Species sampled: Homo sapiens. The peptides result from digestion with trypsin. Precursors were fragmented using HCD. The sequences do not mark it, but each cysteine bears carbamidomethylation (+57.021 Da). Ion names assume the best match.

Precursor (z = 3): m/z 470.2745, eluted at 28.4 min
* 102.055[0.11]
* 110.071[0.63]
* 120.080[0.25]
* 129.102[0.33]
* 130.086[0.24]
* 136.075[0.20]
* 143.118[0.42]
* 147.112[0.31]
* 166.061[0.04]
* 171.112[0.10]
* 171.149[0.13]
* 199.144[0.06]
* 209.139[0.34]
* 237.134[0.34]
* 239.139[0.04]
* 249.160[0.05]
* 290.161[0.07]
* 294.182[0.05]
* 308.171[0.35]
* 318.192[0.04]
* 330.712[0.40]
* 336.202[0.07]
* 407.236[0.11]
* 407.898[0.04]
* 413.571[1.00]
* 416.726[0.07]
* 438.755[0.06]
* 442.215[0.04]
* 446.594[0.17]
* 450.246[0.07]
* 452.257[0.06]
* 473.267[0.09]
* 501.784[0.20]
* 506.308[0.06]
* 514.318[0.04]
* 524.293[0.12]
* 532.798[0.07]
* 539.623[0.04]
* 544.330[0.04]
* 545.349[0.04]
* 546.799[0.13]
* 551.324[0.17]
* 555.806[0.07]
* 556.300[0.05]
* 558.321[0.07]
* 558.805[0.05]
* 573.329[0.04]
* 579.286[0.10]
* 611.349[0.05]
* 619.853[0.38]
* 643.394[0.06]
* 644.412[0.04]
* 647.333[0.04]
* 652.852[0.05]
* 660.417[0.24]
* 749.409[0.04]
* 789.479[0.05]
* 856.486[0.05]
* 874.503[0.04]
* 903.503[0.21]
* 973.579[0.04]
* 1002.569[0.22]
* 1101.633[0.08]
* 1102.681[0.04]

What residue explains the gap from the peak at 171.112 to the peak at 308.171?
The interval measures 137.059 and matches histidine (H), residue mass 137.059.

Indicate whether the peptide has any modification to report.
No, there is none to report.

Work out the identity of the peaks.
y10+++ at 413.571; immonium H at 110.071; a2 at 143.118; y5++ at 330.712; y10++ at 619.853; b3 at 308.171; internal VH-CO at 209.139; internal VH at 237.134; y1-H2O at 129.102; y1 at 147.112; immonium F at 120.080; y5 at 660.417; y1-NH3 at 130.086; y8 at 1002.569; y7 at 903.503; y11+++ at 446.594; y9++ at 551.324; internal VV-CO at 171.149; b4 at 407.236; immonium E at 102.055; b2 at 171.112; y9 at 1101.633; b3-H2O at 290.161; internal HVVN at 450.246; internal VHV at 336.202; b10++ at 558.321; internal VV at 199.144; y5-NH3 at 643.394; y7++ at 452.257; b5 at 506.308; y2 at 294.182

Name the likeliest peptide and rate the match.
AVHVVNEPRIFK
Reliability: firm, 99%